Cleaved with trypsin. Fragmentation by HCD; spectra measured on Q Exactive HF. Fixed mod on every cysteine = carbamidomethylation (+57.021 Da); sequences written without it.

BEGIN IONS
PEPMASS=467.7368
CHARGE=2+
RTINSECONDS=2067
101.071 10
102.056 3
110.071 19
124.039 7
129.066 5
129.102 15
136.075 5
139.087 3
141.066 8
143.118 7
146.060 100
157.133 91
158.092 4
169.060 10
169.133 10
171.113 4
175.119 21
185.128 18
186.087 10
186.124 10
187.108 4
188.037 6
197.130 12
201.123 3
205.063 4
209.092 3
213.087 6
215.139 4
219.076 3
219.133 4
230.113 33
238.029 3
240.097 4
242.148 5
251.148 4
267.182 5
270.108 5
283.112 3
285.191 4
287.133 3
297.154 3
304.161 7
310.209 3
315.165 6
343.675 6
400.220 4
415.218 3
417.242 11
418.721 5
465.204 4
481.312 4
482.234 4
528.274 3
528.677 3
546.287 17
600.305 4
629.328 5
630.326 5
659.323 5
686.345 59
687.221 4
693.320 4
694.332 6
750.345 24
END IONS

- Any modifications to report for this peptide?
  Yes: oxidation on M4.

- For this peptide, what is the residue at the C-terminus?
  Arginine, i.e. R.

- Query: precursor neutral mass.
  In daltons, 933.459, from (m/z − 1.00728) × 2.

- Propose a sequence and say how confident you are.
  ALGM(+15.99)ELER, probability 0.99

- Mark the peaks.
  immonium E at 102.056 | a2 at 157.133 | y1-NH3 at 158.092 | y1 at 175.119 | b2 at 185.128 | b3 at 242.148 | y2-NH3 at 287.133 | y2 at 304.161 | y3-NH3 at 400.220 | y3 at 417.242 | y4-H2O at 528.274 | y4 at 546.287 | y5-CH4SO at 629.328 | y6-CH4SO at 686.345 | y5 at 693.320 | y6 at 750.345

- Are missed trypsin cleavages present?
  None.